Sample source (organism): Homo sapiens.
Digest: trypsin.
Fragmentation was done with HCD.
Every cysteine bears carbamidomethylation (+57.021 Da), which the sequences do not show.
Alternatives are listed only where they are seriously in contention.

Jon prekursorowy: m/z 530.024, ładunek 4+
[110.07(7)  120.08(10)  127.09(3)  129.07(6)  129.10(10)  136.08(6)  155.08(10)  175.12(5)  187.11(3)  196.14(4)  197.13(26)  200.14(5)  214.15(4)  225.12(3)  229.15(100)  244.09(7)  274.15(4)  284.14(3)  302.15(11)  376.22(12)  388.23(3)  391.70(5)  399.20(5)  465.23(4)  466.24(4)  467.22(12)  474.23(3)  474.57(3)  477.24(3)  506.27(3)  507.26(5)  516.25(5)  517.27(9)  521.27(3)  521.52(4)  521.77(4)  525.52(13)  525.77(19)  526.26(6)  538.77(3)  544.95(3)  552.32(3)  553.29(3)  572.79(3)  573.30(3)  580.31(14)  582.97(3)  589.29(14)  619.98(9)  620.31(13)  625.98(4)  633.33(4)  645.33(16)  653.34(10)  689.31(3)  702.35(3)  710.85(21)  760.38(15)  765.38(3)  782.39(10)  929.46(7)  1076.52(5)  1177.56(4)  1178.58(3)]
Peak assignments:
175.12,y1
388.23,y3
517.27,y4
645.33,y5
782.39,y6
391.70,y6++
929.46,y7
465.23,y7++
1076.52,y8
538.77,y8++
1177.56,y9
589.29,y9++
653.34,y10++
710.85,y11++
760.38,y12++
507.26,y12+++
544.95,y13+++
582.97,y14+++
625.98,y15+++
225.12,b2-NH3
467.22,b4-H2O
580.31,b5-H2O
214.15,a2
525.52,prec-H2O++++
525.77,prec-NH3++++
244.09,internal-EN
110.07,immonium H
120.08,immonium F
Suggested sequence: QIENIVDKTFFHQENVR [0.99]
Molecular formula: C94H145N27O29 | Explained intensity: 44% | Bond coverage: 14 of 16 | Residues the ladder does not order: Q1-I2, N15-V16